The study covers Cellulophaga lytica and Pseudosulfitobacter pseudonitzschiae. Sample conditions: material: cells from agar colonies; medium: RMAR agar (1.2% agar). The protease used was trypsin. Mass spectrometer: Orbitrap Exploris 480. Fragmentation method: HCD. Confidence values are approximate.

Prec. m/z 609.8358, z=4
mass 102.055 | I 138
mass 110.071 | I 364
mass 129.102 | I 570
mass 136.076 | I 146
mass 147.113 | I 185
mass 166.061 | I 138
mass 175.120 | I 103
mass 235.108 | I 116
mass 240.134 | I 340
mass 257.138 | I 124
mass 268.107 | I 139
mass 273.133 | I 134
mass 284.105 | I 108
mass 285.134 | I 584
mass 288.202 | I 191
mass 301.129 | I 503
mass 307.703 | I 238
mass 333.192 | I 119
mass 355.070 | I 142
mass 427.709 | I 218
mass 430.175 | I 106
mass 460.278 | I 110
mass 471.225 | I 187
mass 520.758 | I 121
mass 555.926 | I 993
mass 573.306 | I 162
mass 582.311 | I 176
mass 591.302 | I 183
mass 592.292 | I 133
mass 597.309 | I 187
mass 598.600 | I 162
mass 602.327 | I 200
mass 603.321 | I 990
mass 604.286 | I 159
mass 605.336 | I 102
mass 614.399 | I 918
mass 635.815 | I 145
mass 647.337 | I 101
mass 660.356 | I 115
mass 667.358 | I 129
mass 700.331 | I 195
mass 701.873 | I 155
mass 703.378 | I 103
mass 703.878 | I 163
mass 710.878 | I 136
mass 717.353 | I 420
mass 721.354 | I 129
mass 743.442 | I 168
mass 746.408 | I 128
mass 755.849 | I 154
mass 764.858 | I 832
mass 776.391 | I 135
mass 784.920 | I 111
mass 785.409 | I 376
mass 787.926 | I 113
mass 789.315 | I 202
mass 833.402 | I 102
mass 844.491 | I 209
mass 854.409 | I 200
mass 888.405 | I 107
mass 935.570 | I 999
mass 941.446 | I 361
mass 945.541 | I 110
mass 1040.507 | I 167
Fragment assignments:
  147.113 y1
  614.399 y5
  307.703 y5 2+
  743.442 y6
  844.491 y7
  945.541 y8
  582.311 b11 2+
  660.356 b13 2+
  710.878 b14 2+
  746.408 b15 2+
  129.102 y1-H2O
  240.134 b2-H2O
  597.309 b6-H2O
  573.306 b11-H2O 2+
  701.873 b14-H2O 2+
  787.926 b16-H2O 2+
  102.055 a1
  605.336 precursor-H2O 4+
  110.071 Imm-H
First choice: EKQGATVHVVNVGTATTEPTIRK
Assignment confidence: high, 90%
Modified residues: none
Elemental formula: C104H178N32O35
Precursor error: +0.4 ppm
Share of listed intensity explained: 29%
Taxon: Cellulophaga lytica
Measured neutral mass: 2435.314 Da
Residues whose order the peaks leave open: E1-N11, V12-G13, P19-R22
Further peaks fit a co-eluting peptide: YHEEMVVSHDANEIR/3 at m/z 610.28, with y1 175.120, y2 288.202, b2 301.129, b3 430.175, y5 602.327, y6 717.353, y7 854.409, y8 941.446, y9 1040.507